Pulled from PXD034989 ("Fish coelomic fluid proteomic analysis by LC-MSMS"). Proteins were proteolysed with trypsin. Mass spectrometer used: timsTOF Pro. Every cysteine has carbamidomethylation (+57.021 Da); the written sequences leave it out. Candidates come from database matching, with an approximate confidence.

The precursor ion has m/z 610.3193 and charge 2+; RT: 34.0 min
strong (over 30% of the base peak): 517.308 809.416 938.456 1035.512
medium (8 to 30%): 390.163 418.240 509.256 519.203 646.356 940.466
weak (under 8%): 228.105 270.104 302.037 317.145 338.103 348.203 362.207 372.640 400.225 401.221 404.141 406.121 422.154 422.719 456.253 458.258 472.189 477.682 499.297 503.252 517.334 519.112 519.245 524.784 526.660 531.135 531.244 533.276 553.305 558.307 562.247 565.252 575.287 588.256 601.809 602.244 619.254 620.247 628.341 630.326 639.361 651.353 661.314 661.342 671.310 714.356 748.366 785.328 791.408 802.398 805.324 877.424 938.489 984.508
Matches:
1. LAPEYEVAATR, confident
Chemical formula: C54H86N14O18 | Calculated monoisotopic mass: 1218.6245 Da | Error: -0.3 ppm | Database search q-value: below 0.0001 | Measured neutral mass: 1218.624 Da | Order not fixed by the main ion series: L1-A2, A8-R11
Fragment assignments:
390.163  int PEY
400.225  y4-H2O
401.221  y4-NH3
418.240  y4
422.154  int EYE
499.297  y5-H2O
509.256  y9-H2O 2+
517.308  y5
601.809  precursor-NH3 2+
628.341  y6-H2O
646.356  y6
791.408  y7-H2O
802.398  b7
809.416  y7
938.456  y8
1035.512  y9